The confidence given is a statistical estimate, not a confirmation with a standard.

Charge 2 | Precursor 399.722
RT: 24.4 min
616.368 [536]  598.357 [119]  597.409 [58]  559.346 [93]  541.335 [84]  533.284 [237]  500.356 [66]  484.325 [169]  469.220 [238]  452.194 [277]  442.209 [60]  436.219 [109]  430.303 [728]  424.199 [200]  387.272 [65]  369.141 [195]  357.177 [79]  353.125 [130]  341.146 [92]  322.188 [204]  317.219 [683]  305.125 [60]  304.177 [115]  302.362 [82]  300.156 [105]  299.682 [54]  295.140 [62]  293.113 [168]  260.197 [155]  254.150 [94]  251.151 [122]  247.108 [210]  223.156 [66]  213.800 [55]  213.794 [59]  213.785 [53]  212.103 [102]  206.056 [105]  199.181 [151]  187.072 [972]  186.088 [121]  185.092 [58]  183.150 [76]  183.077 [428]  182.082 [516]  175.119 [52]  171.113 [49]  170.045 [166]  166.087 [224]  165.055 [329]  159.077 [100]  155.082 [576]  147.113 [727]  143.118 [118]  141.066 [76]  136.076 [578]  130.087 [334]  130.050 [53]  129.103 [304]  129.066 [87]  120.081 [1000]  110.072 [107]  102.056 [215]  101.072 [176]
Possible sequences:
1. (-17.03)-QAGELGIK (0.99)
Calculated monoisotopic mass: 797.4283 Da
Intensity explained: 42%
Cleavages seen: 6 of 7
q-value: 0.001
Order not shown by the fragments: Q1-A2
Labelled peaks:
y1+: 147.113
y2+: 260.197
y3+: 317.219
y4+: 430.303
y5+: 559.346
y6+: 616.368
b2+: 183.077
b4+: 369.141
y1-H2O+: 129.103
y1-NH3+: 130.087
y5-H2O+: 541.335
y6-H2O+: 598.357
y6-H2O++: 299.682
a2+: 155.082
a3+: 212.103
a4+: 341.146
internal GEL: 300.156
internal GELG: 357.177
imm(Q): 101.072
imm(E): 102.056

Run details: In terms of species, the sample is from Legionella pneumophila. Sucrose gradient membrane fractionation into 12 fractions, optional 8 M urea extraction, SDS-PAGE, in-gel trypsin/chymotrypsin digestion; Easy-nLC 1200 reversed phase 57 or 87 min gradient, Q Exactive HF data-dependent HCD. Proteins were digested with trypsin. Fragmentation by HCD.